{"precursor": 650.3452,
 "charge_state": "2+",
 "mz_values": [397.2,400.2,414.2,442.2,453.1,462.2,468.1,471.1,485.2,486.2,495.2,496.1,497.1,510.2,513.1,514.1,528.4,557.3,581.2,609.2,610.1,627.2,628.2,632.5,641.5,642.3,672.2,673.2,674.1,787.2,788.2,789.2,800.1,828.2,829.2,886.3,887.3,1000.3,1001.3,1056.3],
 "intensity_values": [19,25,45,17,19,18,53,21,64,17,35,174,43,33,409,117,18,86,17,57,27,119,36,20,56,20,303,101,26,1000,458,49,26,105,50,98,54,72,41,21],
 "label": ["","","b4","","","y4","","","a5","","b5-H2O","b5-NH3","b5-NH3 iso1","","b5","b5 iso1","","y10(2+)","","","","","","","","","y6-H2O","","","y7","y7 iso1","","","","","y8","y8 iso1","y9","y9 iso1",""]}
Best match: ADLNVPLDDSLK
Confidence: 99%
Also possible: none close
Formula: C56H94N14O21
Intensity explained: 76%
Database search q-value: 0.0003
Protein: Phosphoglycerate kinase (KP509_10G078900, A0A8T2TYZ2)
Residues: 118-129
Protein's organism: Ceratopteris richardii
Observed mass: 1298.676 Da
Residues the ladder does not order: A1-D2, P6-D8, D9-K12

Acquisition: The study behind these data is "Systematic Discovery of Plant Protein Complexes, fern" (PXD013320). The sample was obtained from Ceratopteris richardii. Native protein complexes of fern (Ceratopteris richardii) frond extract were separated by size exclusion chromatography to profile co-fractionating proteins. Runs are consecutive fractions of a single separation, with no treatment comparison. Experimental condition: run type: fraction series; material: frond extract; extract: native extract, size exclusion chromatography. Digest: trypsin. The instrument used was Orbitrap Fusion. Fragment tolerance: 0.5 m/z.